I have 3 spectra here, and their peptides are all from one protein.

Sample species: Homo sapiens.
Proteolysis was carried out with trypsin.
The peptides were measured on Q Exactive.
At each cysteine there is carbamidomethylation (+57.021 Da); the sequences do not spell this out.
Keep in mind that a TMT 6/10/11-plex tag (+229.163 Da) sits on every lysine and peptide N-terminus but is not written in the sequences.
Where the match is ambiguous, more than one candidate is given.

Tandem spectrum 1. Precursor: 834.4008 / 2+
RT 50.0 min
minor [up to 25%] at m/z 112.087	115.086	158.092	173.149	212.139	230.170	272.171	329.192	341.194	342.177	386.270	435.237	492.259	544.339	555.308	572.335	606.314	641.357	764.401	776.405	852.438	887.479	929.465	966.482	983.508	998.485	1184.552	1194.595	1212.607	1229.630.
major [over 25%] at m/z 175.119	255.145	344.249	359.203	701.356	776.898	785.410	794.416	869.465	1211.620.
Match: RGES(ph)LDNLDSPR, 0.99
Labelled peaks:
m/z 175.119: y(1)
m/z 272.171: y(2)
m/z 359.203: y(3)
m/z 701.356: y(6)
m/z 929.465: y(8)
m/z 386.270: b(1)
m/z 572.335: b(3)
m/z 158.092: y(1)-NH3
m/z 255.145: y(2)-NH3
m/z 341.194: y(3)-H2O
m/z 342.177: y(3)-NH3
m/z 998.485: y(9)-H3PO4
m/z 1184.552: y(11)-H3PO4
m/z 555.308: b(3)-NH3
m/z 641.357: b(4)-H3PO4
m/z 869.465: b(6)-H3PO4
m/z 435.237: b(6)-H3PO4²⁺
m/z 983.508: b(7)-H3PO4
m/z 492.259: b(7)-H3PO4²⁺
m/z 1211.620: b(9)-H3PO4
m/z 606.314: b(9)-H3PO4²⁺
m/z 544.339: a(3)
m/z 785.410: p-H3PO4²⁺
m/z 112.087: imm(R-NH3)
m/z 230.170: intact tag

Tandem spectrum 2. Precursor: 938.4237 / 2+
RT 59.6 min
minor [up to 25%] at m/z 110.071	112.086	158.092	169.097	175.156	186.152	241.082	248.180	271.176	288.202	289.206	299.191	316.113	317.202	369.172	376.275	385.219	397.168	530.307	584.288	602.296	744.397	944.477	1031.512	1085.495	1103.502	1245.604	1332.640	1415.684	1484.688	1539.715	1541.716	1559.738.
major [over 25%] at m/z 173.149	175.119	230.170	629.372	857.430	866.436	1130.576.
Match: S(ph)M(ox)SDVSAEDVQNLR, 0.98
Labelled peaks:
m/z 175.119: y(1)
m/z 288.202: y(2)
m/z 530.307: y(4)
m/z 629.372: y(5)
m/z 744.397: y(6)
m/z 944.477: y(8)
m/z 1031.512: y(9)
m/z 1130.576: y(10)
m/z 1245.604: y(11)
m/z 1332.640: y(12)
m/z 397.168: b(1)
m/z 158.092: y(1)-NH3
m/z 271.176: y(2)-NH3
m/z 385.219: y(3)-NH3
m/z 369.172: a(1)
m/z 316.113: int(AED)
m/z 112.086: imm(R-NH3)
m/z 230.170: intact tag

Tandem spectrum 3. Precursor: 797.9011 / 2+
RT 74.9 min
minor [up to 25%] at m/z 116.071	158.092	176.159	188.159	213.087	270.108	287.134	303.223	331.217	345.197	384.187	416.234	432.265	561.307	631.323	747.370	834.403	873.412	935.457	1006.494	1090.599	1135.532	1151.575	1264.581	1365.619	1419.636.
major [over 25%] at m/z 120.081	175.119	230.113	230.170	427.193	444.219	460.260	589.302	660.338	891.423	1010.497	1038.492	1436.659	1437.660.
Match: TEEASSGFLPGDR, 0.99
Labelled peaks:
m/z 175.119: y(1)
m/z 444.219: y(4)
m/z 935.457: y(9)
m/z 1006.494: y(10)
m/z 1135.532: y(11)
m/z 1264.581: y(12)
m/z 331.217: b(1)
m/z 460.260: b(2)
m/z 589.302: b(3)
m/z 660.338: b(4)
m/z 747.370: b(5)
m/z 834.403: b(6)
m/z 891.423: b(7)
m/z 1038.492: b(8)
m/z 1151.575: b(9)
m/z 158.092: y(1)-NH3
m/z 427.193: y(4)-NH3
m/z 873.412: b(7)-H2O
m/z 303.223: a(1)
m/z 432.265: a(2)
m/z 561.307: a(3)
m/z 1010.497: a(8)
m/z 270.108: int(PGD)
m/z 120.081: imm(F)
m/z 230.170: intact tag

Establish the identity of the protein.
LIM domain only protein 7 (LMO7, Q8WWI1).